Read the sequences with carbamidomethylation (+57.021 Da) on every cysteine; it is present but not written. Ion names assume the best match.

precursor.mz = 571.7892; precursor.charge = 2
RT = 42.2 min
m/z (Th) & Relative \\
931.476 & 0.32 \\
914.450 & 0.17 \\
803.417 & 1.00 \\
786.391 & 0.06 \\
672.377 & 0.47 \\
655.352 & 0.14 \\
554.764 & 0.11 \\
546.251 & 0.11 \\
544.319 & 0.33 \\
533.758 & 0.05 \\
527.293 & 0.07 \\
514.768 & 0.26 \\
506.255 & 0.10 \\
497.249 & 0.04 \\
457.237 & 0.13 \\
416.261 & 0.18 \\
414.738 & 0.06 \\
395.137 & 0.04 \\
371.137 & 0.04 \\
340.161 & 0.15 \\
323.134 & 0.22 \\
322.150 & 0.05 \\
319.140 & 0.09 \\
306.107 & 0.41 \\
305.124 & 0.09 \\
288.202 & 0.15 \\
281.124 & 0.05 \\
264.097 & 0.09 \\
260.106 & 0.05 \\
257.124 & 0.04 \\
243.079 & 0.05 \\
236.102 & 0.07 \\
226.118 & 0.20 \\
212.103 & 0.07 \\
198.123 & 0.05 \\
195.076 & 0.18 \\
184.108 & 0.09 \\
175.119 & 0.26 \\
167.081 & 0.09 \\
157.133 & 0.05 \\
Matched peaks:
* 175.119 = y1
* 288.202 = y2
* 416.261 = y3
* 544.319 = y4
* 672.377 = y5
* 803.417 = y6
* 931.476 = y7
* 514.768 = y8++
* 212.103 = b2
* 340.161 = b3
* 527.293 = y4-NH3
* 655.352 = y5-NH3
* 786.391 = y6-NH3
* 914.450 = y7-NH3
* 506.255 = y8-NH3++
* 195.076 = b2-NH3
* 322.150 = b3-H2O
* 323.134 = b3-NH3
* 184.108 = a2
* 198.123 = internal-PQ-CO
* 226.118 = internal-PQ
* 257.124 = internal-QQ
* 260.106 = internal-QM
Interpretation: NPQMQQQLR (confidence 99%)
PTMs: none
Theoretical neutral mass: 1141.5662 Da
Intensity explained: 75%
From protein: Trigger factor (tig, Q5LR43)
Residues: 397-405
Taxon: Ruegeria pomeroyi
Precursor neutral mass: 1141.564 Da

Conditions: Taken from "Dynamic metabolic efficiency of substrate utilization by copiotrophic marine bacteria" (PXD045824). The study's record names Alteromonas macleodii and Ruegeria pomeroyi DSS-3. Sample details: strain: DSS-3; material: cells; medium: acetate. Proteolytic enzyme: trypsin. Data acquired on Orbitrap Fusion.